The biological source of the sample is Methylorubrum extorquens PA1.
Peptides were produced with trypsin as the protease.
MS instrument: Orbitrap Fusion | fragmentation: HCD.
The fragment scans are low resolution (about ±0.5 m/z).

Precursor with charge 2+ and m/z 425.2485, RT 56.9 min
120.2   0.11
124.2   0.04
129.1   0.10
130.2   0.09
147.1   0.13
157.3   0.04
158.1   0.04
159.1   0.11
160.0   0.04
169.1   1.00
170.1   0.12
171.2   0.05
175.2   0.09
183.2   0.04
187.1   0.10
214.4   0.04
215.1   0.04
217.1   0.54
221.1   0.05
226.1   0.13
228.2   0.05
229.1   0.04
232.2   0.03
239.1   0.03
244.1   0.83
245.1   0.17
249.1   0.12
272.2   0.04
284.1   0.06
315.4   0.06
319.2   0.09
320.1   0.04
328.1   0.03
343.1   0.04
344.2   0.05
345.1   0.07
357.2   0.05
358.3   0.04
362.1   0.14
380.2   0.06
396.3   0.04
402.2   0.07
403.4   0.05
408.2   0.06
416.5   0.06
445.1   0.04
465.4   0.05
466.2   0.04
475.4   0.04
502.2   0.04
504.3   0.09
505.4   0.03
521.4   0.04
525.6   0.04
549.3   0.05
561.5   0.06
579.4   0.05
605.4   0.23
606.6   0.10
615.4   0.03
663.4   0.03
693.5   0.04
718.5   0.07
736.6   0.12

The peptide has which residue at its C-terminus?
That is lysine (K).

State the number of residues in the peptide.
Peptide length = 7 residues.

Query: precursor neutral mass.
848.482 Da; that is (m/z − 1.00728) times 2.

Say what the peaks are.
y1 +K 147.1, y2 +P 244.1, y3 +L 357.2, y4 +F 504.3, y5 +T 605.4, y6 +M 736.6, y1-H2O 129.1, y2-H2O 226.1, y6-H2O 718.5, b3-H2O 328.1, a2 217.1, immonium F 120.2, y4 13C 505.4

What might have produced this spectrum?
1. LMTFLPK: 99%

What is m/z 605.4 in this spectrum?
m/z 605.4 corresponds to y5, i.e. the last 5 residues (TFLPK), charge 1+.

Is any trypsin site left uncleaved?
No missed cleavages.

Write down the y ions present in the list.
y1, y2, y3, y4, y5 and y6.